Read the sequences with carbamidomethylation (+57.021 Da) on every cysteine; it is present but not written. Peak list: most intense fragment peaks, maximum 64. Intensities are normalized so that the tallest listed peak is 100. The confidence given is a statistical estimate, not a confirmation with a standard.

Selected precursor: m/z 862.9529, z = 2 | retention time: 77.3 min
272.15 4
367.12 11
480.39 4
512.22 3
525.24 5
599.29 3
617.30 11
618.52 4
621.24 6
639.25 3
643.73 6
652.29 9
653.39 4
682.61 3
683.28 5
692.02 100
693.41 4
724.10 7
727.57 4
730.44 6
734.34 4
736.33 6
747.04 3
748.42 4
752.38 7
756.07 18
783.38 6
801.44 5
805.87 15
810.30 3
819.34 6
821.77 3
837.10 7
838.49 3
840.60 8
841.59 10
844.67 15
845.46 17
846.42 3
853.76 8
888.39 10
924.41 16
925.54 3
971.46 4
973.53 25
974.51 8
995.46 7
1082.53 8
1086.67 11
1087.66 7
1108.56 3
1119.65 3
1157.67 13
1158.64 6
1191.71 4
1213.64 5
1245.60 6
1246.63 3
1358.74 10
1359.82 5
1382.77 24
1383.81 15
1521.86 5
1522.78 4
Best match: DVGAPQAIDQIHIYGK
Certainty: confident
Error: +1.1 ppm
Backbone bonds with an ion: 12 of 15
Source protein: 2-succinyl-5-enolpyruvyl-6-hydroxy-3-cyclohexene-1-carboxylate synthase (menD, A0A7W0BZA3)
Location: 111-126
Protein's organism: Thermaerobacillus caldiproteolyticus
Residues the ladder does not order: P5-Q6, D9-Q10, G15-K16
Fragment annotation: y12(2+) 692.02, y8 973.53, y12 1382.77, y14(2+) 756.07, y15(2+) 805.87, y12 M+1 1383.81, y10 1157.67, y3 367.12, y9 1086.67, y5 617.30, b13 1358.74, precursor-18(2+) 853.76, y8 M+1 974.51, b8 752.38, y9 M+1 1087.66, b10 995.46, y6 730.44, y10 M+1 1158.64, b12 1245.60, b7-18 621.24, b14 1521.86, b13 M+1 1359.82, y4 480.39, y13(2+) 727.57, b14 M+1 1522.78, b8-18 734.34, b3 272.15, b11 1108.56, y5-18 599.29, b7 639.25, b12 M+1 1246.63

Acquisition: Source species: Thermaerobacillus caldiproteolyticus. Culture supernatant after 12 h at 55°C in casein medium; proteins precipitated with TCA/acetone, denatured in guanidine-HCl, reduced, alkylated, trypsin digested, ZipTip C18 desalted; LC-MS/MS on LTQ Orbitrap Elite. Recorded for this sample: strain: 1A02591; material: culture supernatant (secretome); medium: casein medium (0.3% casein, 0.2% yeast extract, artificial seawater, pH 7.5); time: 12 h growth at 55°C; extract: TCA/acetone precipitated proteins, trypsin digest; genome: JAEILW000000000. The protease used was trypsin. Instrument: LTQ Orbitrap Elite (fragmentation by CID). Low-resolution MS/MS; allow 0.5 m/z on fragment masses.